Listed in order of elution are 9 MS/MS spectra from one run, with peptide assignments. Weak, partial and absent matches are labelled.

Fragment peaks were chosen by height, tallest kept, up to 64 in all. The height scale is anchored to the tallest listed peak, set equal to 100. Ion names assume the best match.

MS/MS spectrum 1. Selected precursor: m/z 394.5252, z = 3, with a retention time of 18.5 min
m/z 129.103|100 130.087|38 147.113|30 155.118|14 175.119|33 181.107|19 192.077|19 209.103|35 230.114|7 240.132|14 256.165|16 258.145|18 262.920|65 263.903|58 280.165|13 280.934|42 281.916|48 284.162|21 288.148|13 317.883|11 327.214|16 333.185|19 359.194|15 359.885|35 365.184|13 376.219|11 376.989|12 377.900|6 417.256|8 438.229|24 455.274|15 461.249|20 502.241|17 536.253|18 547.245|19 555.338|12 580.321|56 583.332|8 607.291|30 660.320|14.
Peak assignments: nothing assigned
Interpretation: no peptide assigned

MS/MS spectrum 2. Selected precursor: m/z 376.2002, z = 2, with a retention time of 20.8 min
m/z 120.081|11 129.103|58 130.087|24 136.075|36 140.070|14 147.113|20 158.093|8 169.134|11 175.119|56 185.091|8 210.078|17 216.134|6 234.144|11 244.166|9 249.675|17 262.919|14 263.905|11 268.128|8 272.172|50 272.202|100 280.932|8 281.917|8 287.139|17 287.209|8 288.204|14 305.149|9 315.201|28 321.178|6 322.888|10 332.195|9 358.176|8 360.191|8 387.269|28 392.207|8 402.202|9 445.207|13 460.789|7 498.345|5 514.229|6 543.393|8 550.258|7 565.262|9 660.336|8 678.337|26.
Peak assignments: 129.103 [y1-H2O], 130.087 [y1-NH3], 147.113 [y1], 216.134 [y2-H2O], 234.144 [y2], 332.195 [a4], 360.191 [b4], 392.207 [y4]
Interpretation: SSKGGTSK, tentative, 50%

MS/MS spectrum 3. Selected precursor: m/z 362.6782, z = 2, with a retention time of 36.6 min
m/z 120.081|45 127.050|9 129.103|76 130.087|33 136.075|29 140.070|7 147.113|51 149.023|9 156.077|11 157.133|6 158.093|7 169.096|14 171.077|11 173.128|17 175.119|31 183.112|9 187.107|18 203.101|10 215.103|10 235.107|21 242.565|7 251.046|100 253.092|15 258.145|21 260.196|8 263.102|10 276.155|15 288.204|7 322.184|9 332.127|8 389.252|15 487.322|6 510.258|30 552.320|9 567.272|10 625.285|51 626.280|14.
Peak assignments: nothing assigned
Interpretation: unidentified

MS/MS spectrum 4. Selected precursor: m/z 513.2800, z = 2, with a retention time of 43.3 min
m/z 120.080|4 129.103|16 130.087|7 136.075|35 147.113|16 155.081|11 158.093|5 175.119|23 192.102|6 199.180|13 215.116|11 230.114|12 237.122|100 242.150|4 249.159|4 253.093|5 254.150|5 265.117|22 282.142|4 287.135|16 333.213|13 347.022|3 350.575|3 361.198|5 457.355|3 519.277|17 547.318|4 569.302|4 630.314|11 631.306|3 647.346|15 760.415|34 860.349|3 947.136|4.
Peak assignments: nothing assigned
Interpretation: unassigned

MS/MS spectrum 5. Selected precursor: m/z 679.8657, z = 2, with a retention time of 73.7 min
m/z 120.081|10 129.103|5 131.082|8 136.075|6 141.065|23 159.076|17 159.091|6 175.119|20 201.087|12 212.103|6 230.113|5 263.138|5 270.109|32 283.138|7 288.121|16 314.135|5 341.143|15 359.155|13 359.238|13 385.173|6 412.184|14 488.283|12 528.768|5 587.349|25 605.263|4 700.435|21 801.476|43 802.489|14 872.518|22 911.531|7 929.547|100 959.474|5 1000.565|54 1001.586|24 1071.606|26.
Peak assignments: nothing assigned
Interpretation: none found

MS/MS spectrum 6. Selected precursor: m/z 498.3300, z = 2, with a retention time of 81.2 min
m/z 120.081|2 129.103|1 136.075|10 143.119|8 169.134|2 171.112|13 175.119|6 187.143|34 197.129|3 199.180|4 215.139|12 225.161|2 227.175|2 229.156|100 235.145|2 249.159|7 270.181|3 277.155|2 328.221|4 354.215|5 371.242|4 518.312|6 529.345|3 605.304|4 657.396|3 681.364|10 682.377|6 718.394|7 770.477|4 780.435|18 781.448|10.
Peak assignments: nothing assigned
Interpretation: no reliable match

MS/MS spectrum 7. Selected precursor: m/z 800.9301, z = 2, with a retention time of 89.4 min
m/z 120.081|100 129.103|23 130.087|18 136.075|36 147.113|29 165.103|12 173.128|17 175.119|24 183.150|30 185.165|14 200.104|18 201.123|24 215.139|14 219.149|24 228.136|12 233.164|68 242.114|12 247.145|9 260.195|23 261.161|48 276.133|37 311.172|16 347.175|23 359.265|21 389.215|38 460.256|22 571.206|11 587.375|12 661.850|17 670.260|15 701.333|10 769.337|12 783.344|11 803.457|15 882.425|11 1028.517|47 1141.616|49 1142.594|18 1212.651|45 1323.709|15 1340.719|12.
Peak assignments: 120.081 [imm. F], 175.119 [y1], 200.104 [b3], 460.256 [b5], 1028.517 [y10], 1141.616 [b12]
Interpretation: GAALFLPRGNGSSTPR, tentative, 60%

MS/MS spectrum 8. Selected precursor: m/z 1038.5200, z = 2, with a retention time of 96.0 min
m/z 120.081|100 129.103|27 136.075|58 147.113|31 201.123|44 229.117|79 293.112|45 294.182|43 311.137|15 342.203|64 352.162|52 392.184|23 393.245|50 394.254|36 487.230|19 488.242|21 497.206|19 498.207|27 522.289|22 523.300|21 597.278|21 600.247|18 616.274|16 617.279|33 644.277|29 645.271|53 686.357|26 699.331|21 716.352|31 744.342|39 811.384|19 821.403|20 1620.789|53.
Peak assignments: nothing assigned
Interpretation: not identified

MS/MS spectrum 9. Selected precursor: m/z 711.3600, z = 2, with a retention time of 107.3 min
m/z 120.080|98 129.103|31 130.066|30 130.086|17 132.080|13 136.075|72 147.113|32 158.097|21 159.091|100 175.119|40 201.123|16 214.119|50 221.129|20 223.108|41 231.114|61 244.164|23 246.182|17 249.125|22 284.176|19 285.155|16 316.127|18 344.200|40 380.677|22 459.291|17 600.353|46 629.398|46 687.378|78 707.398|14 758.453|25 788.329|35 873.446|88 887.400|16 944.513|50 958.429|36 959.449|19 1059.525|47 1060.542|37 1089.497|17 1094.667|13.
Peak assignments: nothing assigned
Interpretation: no reliable match

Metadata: The sample was sourced from Rattus norvegicus. Experimental condition: material: neonatal cardiomyocyte and sympathetic neuron co-culture cells; treatment: co-culture with sympathetic stellate neurons. Protease for the digest: trypsin. Data were collected on Q Exactive.